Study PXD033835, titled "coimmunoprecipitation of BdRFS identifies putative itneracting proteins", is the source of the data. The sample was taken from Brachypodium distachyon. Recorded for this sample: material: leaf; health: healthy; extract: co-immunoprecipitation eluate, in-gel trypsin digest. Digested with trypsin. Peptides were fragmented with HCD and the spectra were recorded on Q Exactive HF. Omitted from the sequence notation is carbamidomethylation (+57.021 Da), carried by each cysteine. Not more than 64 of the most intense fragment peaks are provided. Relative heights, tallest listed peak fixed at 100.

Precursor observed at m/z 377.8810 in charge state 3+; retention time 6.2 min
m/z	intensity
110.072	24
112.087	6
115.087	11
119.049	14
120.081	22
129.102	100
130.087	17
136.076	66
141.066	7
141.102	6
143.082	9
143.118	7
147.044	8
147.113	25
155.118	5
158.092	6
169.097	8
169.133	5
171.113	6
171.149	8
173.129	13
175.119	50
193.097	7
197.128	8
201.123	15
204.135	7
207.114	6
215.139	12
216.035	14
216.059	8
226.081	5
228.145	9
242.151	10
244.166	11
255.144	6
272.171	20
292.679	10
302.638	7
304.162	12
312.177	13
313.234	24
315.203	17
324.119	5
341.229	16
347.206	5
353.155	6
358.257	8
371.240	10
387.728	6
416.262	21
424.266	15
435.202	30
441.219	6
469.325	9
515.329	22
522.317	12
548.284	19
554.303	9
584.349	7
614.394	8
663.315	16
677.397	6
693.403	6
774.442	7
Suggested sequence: RAIKDLMER
Assignment confidence: 0.99
Molecular formula: C47H86N16O14S | Calculated monoisotopic mass: 1130.6230 Da | Mass error: -1.6 ppm | Share of listed intensity explained: 24% | Bond coverage: 7 of 8 | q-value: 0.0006 | Neutral mass: 1130.621 Da | Order not fixed by the main ion series: R1-A2
Interpreted peaks: R-NH3 immonium = 112.09 | y1-NH3 = 158.09 | y1 = 175.12 | b2 = 228.15 | b5^2+ = 292.68 | y2 = 304.16 | a3 = 313.23 | b3 = 341.23 | y3 = 435.20 | b4 = 469.33 | y4 = 548.28 | b5 = 584.35 | y5 = 663.32